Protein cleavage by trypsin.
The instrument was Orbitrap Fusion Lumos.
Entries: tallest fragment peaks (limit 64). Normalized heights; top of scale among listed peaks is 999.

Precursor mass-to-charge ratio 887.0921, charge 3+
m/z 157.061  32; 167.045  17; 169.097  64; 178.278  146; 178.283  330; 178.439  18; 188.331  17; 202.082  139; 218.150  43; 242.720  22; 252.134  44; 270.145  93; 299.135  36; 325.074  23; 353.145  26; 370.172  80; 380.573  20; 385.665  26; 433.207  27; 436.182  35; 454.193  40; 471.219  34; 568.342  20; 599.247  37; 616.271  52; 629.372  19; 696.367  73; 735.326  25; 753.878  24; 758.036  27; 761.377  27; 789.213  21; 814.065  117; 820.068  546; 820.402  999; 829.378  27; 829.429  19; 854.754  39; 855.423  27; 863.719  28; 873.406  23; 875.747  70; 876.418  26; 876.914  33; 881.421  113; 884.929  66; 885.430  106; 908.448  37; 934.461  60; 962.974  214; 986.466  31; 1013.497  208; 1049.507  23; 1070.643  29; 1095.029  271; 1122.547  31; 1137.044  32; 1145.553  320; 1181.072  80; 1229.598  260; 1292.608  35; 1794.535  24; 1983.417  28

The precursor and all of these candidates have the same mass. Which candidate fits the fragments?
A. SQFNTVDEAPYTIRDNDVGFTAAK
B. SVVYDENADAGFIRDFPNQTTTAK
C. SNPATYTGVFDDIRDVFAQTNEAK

C: SNPATYTGVFDDIRDVFAQTNEAK.

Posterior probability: 99%
Interpreted peaks: 169.097 (int(PA)); 202.082 (b2); 218.150 (y2); 252.134 (int(PAT-H2O)); 270.145 (int(PAT)); 299.135 (b3); 353.145 (b4-NH3); 370.172 (b4); 433.207 (int(PATY)); 454.193 (b5-NH3); 471.219 (b5); 616.271 (b6-H2O); 696.367 (y12²⁺); 735.326 (b7); 753.878 (y13²⁺); 761.377 (y7); 820.068 (y22³⁺); 820.402 (y22³⁺ M+1); 873.406 (b9-H2O); 876.418 (b16²⁺); 876.914 (b16²⁺ M+1); 881.421 (precursor-NH3³⁺); 884.929 (y15²⁺); 885.430 (y15²⁺ M+1); 908.448 (y8); 934.461 (y16²⁺); 962.974 (y17²⁺); 1013.497 (y18²⁺); 1049.507 (b19²⁺); 1095.029 (y19²⁺); 1122.547 (y10); 1137.044 (y20-NH3²⁺); 1145.553 (y20²⁺); 1181.072 (y21²⁺); 1229.598 (y22²⁺)